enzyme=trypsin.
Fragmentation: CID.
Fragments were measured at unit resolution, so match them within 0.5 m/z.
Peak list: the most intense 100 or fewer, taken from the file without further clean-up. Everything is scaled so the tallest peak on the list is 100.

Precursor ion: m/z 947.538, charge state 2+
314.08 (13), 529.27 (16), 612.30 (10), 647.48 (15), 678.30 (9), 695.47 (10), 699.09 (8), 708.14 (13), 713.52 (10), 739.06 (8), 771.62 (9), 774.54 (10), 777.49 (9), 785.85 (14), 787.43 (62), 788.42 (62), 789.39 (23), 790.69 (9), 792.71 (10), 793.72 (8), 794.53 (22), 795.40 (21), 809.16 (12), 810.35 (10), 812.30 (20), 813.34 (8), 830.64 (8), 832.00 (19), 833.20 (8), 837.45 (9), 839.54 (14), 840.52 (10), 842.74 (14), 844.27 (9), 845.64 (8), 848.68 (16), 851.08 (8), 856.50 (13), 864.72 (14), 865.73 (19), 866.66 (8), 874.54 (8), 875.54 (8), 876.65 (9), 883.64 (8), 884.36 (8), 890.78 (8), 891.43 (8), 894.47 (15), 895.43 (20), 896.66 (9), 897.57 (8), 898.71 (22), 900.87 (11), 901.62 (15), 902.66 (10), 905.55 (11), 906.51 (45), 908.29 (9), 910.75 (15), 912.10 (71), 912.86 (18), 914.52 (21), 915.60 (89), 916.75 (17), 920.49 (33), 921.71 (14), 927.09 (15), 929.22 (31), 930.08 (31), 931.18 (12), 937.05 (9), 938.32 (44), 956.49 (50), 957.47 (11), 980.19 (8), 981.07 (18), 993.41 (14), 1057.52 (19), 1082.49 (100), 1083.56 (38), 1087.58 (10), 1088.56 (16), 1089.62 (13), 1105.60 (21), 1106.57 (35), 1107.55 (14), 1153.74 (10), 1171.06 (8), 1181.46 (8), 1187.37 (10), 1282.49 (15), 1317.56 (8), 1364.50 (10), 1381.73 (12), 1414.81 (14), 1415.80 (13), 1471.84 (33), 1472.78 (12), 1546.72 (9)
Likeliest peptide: LPLVGPM(ox)LTPPVSATSVAK, probability 90%
Modified residues: oxidation on M7
Chemical formula: C86H148N20O25S
Calculated mass: 1893.0645 Da
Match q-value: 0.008
Order not shown by the fragments: P2-L3, M7-L8, P10-K19
Marked peaks: 956.49 y10, 1471.84 y15, 920.49 b9-H2O, 1057.52 y11, 529.27 y11++, 1414.81 y14, 785.85 y16++, 708.14 y14++, 1415.80 y14 isotope, 957.47 y10 isotope, 837.45 b8, 891.43 y18++, 699.09 y14-H2O++, 1317.56 y13